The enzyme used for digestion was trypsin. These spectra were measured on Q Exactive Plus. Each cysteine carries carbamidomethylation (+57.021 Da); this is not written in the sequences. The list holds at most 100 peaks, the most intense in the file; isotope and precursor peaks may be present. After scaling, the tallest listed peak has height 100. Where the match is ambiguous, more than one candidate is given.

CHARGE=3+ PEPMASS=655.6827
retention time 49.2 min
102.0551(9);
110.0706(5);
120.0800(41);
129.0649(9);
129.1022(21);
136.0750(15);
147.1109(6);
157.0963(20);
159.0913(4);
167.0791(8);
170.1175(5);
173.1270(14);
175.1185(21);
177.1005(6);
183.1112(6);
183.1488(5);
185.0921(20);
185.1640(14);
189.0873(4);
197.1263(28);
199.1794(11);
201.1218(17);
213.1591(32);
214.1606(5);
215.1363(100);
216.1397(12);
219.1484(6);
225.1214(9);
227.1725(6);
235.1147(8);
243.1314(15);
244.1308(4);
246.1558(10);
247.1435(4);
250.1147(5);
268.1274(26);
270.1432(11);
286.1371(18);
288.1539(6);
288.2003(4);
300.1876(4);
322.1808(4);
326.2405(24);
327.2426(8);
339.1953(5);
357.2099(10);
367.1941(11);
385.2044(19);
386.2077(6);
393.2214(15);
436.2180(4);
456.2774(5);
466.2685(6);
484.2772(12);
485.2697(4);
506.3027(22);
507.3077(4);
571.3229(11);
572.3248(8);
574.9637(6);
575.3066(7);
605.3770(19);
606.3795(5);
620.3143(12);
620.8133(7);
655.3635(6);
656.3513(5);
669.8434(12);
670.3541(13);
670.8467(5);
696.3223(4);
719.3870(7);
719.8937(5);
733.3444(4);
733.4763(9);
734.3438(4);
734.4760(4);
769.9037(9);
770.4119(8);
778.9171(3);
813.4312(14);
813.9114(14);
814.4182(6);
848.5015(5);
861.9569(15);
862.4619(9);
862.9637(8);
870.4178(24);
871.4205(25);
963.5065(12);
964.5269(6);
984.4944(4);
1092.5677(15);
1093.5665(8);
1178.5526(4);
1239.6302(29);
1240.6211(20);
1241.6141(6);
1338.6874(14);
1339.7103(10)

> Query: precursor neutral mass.
1964.026 Da; that is (m/z − 1.00728) times 3.

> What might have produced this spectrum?
EIPSTVVFEDDKVLAFR
Probability correct: 99%

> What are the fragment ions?
- 215.1363: a2
- 120.0800: imm F
- 1239.6302: y10
- 268.1274: PST-H2O internal
- 506.3027: y4
- 175.1185: y1
- 385.2044: PSTV internal
- 605.3770: y5
- 286.1371: PST internal
- 1092.5677: y9
- 243.1314: b2
- 861.9569: y15++
- 393.2214: y3
- 813.9114: b15-NH3++
- 813.4312: y14++
- 1338.6874: y11
- 669.8434: y11++
- 484.2772: PSTVV internal
- 963.5065: y8
- 216.1397: a2 isotope
- 620.3143: y10++
- 270.1432: STV-H2O internal
- 862.4619: y15++ isotope
- 733.4763: y6
- 102.0551: a1
- 225.1214: b2-H2O
- 769.9037: y13++
- 770.4119: y13++ isotope
- 1093.5665: y9 isotope
- 862.9637: y15++ 2nd isotope
- 719.3870: y12++
- 620.8133: y10++ isotope
- 386.2077: PSTV internal isotope
- 814.4182: b15-NH3++ isotope
- 288.1539: STV internal
- 456.2774: DKVL internal
- 848.5015: y7
- 719.8937: y12++ isotope
- 606.3795: y5 isotope
- 300.1876: TVV internal
- 507.3077: y4 isotope
- 734.4760: y6 isotope
- 322.1808: b3-H2O
- 984.4944: b9-H2O

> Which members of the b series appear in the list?
b2.

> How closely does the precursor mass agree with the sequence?
Error in ppm: +0.4 (calculated m/z 655.6824).

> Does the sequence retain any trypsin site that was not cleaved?
The count is 1, after K12.